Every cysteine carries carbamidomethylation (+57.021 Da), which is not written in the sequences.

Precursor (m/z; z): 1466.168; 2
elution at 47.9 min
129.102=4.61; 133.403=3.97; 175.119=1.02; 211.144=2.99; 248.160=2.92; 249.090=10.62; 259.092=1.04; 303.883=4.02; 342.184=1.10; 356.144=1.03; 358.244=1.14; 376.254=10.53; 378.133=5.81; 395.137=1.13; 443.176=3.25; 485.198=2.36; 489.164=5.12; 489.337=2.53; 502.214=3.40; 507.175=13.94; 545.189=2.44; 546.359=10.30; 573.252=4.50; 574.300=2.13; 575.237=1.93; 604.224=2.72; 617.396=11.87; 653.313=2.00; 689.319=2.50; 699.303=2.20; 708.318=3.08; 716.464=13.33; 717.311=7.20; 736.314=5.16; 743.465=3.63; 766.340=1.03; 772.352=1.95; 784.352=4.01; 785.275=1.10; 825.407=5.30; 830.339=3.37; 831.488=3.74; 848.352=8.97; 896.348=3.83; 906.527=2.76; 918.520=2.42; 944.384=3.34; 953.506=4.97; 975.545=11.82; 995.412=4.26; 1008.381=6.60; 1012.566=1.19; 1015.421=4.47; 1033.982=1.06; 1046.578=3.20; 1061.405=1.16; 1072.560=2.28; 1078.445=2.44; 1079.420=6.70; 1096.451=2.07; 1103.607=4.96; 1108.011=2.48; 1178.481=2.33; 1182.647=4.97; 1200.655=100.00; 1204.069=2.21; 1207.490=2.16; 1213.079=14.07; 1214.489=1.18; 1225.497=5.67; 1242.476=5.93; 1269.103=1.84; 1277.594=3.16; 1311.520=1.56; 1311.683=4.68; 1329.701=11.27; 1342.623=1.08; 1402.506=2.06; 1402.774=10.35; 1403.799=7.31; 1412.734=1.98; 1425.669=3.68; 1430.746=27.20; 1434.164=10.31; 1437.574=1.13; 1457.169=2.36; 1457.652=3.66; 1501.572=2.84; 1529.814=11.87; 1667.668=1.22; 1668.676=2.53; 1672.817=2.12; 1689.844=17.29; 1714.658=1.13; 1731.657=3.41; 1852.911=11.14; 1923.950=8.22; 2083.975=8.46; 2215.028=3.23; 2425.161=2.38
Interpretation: M(ox)TEEPLMCAYCVTEPGAGSDVAGIKTK - firm, 99%
Modified residues: oxidation on M1; Chemical formula: C122H199N31O44S4; Theoretical neutral mass: 2930.3170 Da; Explained intensity: 84%; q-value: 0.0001; Observed mass: 2930.321 Da
Marked peaks: y1-H2O (129.102), internal PL (211.144), y2 (248.160), b2 (249.090), internal EE (259.092), internal PLM (342.184), internal EEP (356.144), y3-H2O (358.244), y3 (376.254), b3 (378.133), internal CAY (395.137), b4-CH4SO (443.176), internal PGAGSD (485.198), b4-H2O (489.164), y4 (489.337), internal PLMC (502.214), b4 (507.175), y5 (546.359), internal PLMCA (573.252), b5 (604.224), y6 (617.396), b6-CH4SO (653.313), a6 (689.319), b6-H2O (699.303), y7 (716.464), b6 (717.311), internal PLMCAY (736.314), b7-CH4SO (784.352), b7-H2O (830.339), y8 (831.488), b7 (848.352), y9 (918.520), b8-CH4SO (944.384), y10 (975.545), b8 (1008.381), b9-CH4SO (1015.421), y20-NH3++ (1033.982), y11 (1046.578), b9-H2O (1061.405), b9 (1079.420), y12 (1103.607), y21++ (1108.011), b10-CH4SO (1178.481), y13-H2O (1182.647), y13 (1200.655), y23-H2O++ (1204.069), y23++ (1213.079), a10 (1214.489), b10 (1242.476), y24++ (1277.594), y14-H2O (1311.683), y14 (1329.701), b11 (1402.506), y15-H2O (1412.734), y15 (1430.746), parent-CH4SO++ (1434.164), b12-CH4SO (1437.574), parent-H2O++ (1457.169), parent-NH3++ (1457.652), b12 (1501.572), y16 (1529.814), b14-CH4SO (1667.668), y17-NH3 (1672.817), y17 (1689.844), b14 (1731.657), y18 (1852.911), y19 (1923.950), y20 (2083.975), y21 (2215.028), y23 (2425.161)

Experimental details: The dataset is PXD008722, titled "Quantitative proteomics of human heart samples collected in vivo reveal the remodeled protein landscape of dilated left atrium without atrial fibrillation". Derived from Homo sapiens. Proteins were digested with trypsin. The spectra come from Q Exactive, and fragmentation was by HCD.